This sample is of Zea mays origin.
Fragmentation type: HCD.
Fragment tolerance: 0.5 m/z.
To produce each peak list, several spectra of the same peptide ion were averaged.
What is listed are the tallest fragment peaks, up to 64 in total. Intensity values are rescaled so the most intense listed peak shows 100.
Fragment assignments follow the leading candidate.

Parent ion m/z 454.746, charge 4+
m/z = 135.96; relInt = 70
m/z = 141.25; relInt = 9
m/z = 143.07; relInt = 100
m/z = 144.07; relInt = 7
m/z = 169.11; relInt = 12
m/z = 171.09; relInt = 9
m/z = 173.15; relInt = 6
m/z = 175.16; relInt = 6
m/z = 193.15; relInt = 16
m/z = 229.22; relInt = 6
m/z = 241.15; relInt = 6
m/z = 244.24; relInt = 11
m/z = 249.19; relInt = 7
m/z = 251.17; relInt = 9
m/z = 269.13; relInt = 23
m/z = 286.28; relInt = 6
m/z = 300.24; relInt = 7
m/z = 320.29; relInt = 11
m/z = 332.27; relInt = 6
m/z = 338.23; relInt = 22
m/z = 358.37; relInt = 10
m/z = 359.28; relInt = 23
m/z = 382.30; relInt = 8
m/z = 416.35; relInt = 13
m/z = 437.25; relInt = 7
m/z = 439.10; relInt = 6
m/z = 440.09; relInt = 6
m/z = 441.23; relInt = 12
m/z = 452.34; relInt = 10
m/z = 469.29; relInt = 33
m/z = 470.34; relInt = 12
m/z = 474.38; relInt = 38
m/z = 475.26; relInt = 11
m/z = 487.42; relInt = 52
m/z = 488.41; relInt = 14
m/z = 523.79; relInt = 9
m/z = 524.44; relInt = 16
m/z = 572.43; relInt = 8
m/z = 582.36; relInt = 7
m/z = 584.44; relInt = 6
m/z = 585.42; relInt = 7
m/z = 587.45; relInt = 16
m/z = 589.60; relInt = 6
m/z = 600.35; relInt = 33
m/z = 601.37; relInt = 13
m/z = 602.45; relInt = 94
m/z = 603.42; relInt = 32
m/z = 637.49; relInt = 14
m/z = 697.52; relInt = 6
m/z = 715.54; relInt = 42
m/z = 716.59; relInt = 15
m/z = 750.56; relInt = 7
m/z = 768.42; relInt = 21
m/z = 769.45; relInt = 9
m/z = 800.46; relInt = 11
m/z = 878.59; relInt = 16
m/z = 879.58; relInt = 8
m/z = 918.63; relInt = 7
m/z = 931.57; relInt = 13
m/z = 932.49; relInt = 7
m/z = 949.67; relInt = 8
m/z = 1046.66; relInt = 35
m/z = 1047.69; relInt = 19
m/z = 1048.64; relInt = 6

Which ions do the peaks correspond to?
m/z 416.35: y3 +LRK
m/z 487.42: y4 +A
m/z 244.24: y4(2+)
m/z 602.45: y5 +D
m/z 715.54: y6 +L
m/z 358.37: y6(2+)
m/z 878.59: y7 +Y
m/z 949.67: y8 +A
m/z 1046.66: y9 +P
m/z 523.79: y9(2+)
m/z 589.60: y10(2+) +M
m/z 587.45: y15(3+)
m/z 171.09: b2 +GL
m/z 320.29: b6(2+)
m/z 286.28: y2-NH3
m/z 584.44: y5-H2O
m/z 585.42: y5-NH3
m/z 697.52: y6-H2O
m/z 931.57: y8-H2O
m/z 143.07: a2
m/z 474.38: a5
m/z 469.29: b9(2+) or y4-H2O
m/z 135.96: immonium Y
m/z 488.41: y4 isotope
m/z 603.42: y5 isotope
m/z 716.59: y6 isotope
m/z 879.58: y7 isotope
m/z 932.49: y8-H2O isotope
m/z 1047.69: y9 isotope

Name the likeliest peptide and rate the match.
  GLMSIHMPAYLDALRK: 99%